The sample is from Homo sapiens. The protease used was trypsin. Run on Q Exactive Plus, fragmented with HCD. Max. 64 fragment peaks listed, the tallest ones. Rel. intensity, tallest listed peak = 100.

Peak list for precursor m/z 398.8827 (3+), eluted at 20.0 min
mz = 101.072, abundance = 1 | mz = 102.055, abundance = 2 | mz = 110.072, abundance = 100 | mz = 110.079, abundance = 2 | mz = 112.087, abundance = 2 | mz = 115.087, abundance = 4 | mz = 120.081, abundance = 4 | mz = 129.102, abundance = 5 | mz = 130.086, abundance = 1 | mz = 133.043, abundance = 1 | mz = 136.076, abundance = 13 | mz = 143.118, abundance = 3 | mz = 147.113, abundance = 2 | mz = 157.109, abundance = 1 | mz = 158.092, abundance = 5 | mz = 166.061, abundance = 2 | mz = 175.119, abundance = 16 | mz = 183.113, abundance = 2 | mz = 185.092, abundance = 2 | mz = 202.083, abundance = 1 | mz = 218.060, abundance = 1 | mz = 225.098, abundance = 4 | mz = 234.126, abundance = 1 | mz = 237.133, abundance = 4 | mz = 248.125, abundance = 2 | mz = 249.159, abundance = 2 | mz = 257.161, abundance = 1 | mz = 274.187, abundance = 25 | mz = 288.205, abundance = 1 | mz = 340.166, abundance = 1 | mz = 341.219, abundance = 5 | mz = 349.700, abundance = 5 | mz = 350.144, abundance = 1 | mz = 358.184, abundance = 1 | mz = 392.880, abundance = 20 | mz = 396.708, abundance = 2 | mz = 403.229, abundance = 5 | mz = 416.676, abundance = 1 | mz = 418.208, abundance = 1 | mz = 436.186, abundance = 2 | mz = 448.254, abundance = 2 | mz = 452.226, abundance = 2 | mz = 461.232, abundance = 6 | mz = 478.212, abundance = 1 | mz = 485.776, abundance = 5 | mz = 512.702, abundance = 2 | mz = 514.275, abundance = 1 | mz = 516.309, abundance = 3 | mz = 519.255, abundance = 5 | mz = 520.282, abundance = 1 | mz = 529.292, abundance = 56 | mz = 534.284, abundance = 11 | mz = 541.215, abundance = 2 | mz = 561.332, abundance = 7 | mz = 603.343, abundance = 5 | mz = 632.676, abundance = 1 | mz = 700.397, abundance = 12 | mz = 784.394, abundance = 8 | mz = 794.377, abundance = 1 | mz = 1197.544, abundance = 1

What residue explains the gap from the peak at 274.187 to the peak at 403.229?
The residue matching the gap of 129.042 is glutamate (E), residue mass 129.043.

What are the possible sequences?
{"HSNRPSIEVR": 0.99}

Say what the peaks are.
102.055 (E immonium), 110.072 (H immonium), 112.087 (R-NH3 immonium), 157.109 (y1-H2O), 158.092 (y1-NH3), 175.119 (y1), 185.092 (internal PS), 202.083 (internal SN), 225.098 (b2), 248.125 (b4++), 257.161 (y2-NH3), 274.187 (y2), 340.166 (b6++), 358.184 (internal SNR), 392.880 (precursor-H2O+++), 396.708 (b7++), 403.229 (y3), 452.226 (b8-H2O++), 461.232 (b8++), 478.212 (b4-NH3), 485.776 (y8++), 516.309 (y4), 520.282 (y9-H2O++), 529.292 (y9++), 603.343 (y5), 700.397 (y6)